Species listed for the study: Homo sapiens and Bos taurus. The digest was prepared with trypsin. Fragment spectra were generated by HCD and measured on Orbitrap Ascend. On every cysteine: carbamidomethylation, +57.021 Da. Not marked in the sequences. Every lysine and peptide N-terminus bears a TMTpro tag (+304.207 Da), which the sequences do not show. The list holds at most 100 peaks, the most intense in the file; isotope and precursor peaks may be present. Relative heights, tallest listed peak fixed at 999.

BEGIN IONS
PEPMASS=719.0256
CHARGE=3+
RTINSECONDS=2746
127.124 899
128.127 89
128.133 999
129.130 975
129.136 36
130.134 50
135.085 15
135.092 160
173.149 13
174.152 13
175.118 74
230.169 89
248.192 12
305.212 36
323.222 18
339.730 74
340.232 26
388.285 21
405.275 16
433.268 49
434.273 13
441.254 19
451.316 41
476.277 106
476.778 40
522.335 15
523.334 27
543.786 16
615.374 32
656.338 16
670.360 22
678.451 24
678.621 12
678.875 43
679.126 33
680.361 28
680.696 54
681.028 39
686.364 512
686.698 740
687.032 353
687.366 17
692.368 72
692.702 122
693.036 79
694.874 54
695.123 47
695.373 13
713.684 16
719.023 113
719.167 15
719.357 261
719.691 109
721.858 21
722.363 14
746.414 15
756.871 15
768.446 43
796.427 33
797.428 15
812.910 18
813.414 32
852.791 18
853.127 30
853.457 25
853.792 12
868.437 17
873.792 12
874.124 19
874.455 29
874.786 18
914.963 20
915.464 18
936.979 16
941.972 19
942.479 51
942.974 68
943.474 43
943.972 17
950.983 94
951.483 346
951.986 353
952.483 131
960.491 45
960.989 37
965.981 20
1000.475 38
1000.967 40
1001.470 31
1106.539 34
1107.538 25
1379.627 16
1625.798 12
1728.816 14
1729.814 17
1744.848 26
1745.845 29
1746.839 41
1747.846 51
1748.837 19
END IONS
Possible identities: {"QLS[Phospho]MSSADSADAKR": 0.98}
PTMs: phosphorylation on S3; Elemental formula: C73[13C]14H150N21[15N]4O33PS; Monoisotopic mass: 2154.0637 Da; Precursor error: -4.1 ppm; Protein: Protein PRRC2B (PRRC2B, Q5JSZ5); Position in protein: 414-427; Species: Homo sapiens; Precursor neutral mass: 2154.055 Da
Peak identities: 128.133 reporter ion, 129.130 reporter ion, 127.124 reporter ion, 686.698 parent-H3PO4 3+ isotope, 686.364 parent-H3PO4 3+, 687.032 parent-H3PO4 3+ 2nd isotope, 719.357 parent 3+ isotope, 719.023 parent 3+, 719.691 parent 3+ 2nd isotope, 476.277 y6 2+, 128.127 reporter ion, 175.118 y1, 339.730 y3 2+, 130.134 reporter ion, 433.268 b1, 476.778 y6 2+ isotope, 129.136 reporter ion, 305.212 intact tag, 1106.539 b8-H3PO4, 813.414 y13-H3PO4 2+ isotope, 615.374 b3-H3PO4, 340.232 y3 2+ isotope, 1107.538 b8-H3PO4 isotope, 678.451 y3, 721.858 y11 2+, 812.910 y13-H3PO4 2+, 687.366 parent-H3PO4 3+ 3rd isotope, 656.338 y10 2+, 405.275 a1, 1379.627 b11-H3PO4, 746.414 b4-H3PO4, 722.363 y11 2+ isotope, 434.273 b1 isotope